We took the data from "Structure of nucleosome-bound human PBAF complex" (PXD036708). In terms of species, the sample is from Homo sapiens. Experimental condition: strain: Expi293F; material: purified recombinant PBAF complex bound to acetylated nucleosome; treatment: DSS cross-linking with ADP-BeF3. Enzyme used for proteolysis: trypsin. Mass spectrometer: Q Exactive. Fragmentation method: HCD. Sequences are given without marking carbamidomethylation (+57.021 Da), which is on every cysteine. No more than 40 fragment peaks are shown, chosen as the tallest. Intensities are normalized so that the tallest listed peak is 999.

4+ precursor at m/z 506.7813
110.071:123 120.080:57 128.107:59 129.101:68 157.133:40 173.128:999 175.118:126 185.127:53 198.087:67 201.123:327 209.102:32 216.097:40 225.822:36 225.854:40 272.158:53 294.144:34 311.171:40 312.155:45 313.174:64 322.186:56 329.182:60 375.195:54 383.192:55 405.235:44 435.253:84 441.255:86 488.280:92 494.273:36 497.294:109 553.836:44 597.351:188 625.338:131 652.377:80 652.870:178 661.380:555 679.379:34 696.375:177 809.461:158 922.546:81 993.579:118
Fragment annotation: 175.118 y1 +R, 375.195 y3 +AE, 488.280 y4 +L, 625.338 y5 +H, 313.174 y5(2+), 696.375 y6 +A, 809.461 y7 +L, 405.235 y7(2+), 922.546 y8 +L, 993.579 y9 +A, 497.294 y9(2+), 553.836 y10(2+) +I, 597.351 y11(2+) +S, 661.380 y12(2+) +Q, 441.255 y12(3+), 652.377 y12-18(2+), 652.870 y12-17(2+), 311.171 b4-64, 294.144 b6-17(2+), 157.133 IA-28 internal, 173.128 TV-28 internal, 185.127 IA internal, 198.087 QS-18 internal, 201.123 TV internal, 209.102 AH internal, 216.097 QS internal, 272.158 SIA internal, 322.186 LAH internal, 329.182 TVQ internal, 110.071 immonium H
Rank 1: M(ox)GLGKTVQSIALLAHLAER
Estimated probability: 90%
Runners-up: -
Modified residues: oxidation on M1; Formula: C88H154N26O26S; Mass error: -14.2 ppm; Bond coverage: 11 of 18; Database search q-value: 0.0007; Protein: Chromatin-remodeling ATPase INO80 (INO80, Q9ULG1); Protein's organism: Homo sapiens; Residues whose order the peaks leave open: M1-V7, A17-E18